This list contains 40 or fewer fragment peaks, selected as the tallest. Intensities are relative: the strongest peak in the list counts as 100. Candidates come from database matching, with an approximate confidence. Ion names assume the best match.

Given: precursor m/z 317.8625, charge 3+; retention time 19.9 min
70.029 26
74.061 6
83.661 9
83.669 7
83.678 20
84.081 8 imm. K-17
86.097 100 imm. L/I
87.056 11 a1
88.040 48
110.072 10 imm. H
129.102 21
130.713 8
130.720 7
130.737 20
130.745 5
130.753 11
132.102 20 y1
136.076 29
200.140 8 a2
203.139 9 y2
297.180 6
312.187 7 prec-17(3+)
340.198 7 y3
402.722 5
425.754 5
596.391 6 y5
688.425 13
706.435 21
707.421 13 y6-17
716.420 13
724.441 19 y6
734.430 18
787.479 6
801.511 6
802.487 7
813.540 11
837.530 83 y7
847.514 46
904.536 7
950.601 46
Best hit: NLQKKHAL (very strong, 99%)
PTMs: none
Chemical formula: C42H74N14O11
Intensity explained: 41%
Cleavages seen: 6 of 7
Protein: Spectrin alpha chain, non-erythrocytic 1 (SPTAN1, Q13813)
Residues: 715-722
Neutral mass: 950.566 Da
Stretches of unproven order: none

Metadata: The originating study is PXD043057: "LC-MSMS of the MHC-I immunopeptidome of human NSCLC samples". In terms of species, the sample is from Homo sapiens. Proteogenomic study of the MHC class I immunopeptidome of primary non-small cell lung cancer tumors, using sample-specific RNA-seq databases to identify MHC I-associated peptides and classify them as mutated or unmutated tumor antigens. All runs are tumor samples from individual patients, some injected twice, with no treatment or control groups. Sample details: material: lung tumor tissue; clinical group: non-small cell lung carcinoma; extract: MHC class I immunoprecipitation (W6/32), eluted peptides. No protease was used to prepare these peptides. Mass spectrometer: orbitrap.